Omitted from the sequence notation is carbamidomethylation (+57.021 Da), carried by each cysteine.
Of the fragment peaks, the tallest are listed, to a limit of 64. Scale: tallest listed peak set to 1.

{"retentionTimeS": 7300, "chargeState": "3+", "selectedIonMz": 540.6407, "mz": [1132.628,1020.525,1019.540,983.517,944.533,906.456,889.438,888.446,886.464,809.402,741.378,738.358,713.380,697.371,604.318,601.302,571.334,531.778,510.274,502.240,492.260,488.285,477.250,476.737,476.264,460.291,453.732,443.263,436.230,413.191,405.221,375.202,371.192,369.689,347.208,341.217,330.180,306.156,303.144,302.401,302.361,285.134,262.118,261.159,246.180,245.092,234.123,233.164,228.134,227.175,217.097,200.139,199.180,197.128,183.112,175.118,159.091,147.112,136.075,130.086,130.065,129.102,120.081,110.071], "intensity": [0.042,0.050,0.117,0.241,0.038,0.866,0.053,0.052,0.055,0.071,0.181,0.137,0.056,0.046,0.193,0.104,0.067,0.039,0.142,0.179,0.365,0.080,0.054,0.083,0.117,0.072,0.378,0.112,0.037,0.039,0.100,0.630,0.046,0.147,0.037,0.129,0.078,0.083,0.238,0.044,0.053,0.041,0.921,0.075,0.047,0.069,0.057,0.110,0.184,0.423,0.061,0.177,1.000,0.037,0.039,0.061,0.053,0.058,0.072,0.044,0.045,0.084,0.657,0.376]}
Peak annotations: 303.144 [y_2 +HF], 502.240 [y_4 +AQ], 601.302 [y_5 +V], 369.689 [y_6²⁺ +H], 809.402 [y_7 +A], 906.456 [y_8 +P], 453.732 [y_8²⁺], 1019.540 [y_9 +L], 510.274 [y_9²⁺], 1132.628 [y_10 +L], 697.371 [y_12²⁺ +FN], 227.175 [b_2 +IL], 488.285 [b_4 +FN], 285.134 [y_2-H2O], 413.191 [y_3-H2O], 889.438 [y_8-NH3], 199.180 [a_2], 460.291 [a_4], 200.139 [internal NL-CO], 228.134 [internal NL], 233.164 [internal LF-CO], 234.123 [internal FN-CO], 261.159 [internal LF], 262.118 [internal FN], 306.156 [internal PAH], 341.217 [internal NLL], 375.202 [internal LFN], 405.221 [internal PAHV], 436.230 [internal HVAQ], 476.264 [internal PAHVA], 604.318 [internal PAHVAQ], 110.071 [Imm-H], 120.081 [Imm-F]
Ranked matches: {"ILFNLLPAHVAQHF": "99%"}
Molecular formula: C79H118N20O17
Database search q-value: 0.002
Observed mass: 1618.900 Da
Specificity: one end was not made by the enzyme
Order taken from the database: F3-N4, A11-Q12, H13-F14

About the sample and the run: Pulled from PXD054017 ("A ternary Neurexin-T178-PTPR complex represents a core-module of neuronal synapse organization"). Organisms in this study: Mus musculus and Rattus norvegicus. Digested with trypsin. Peptide fragmentation: HCD.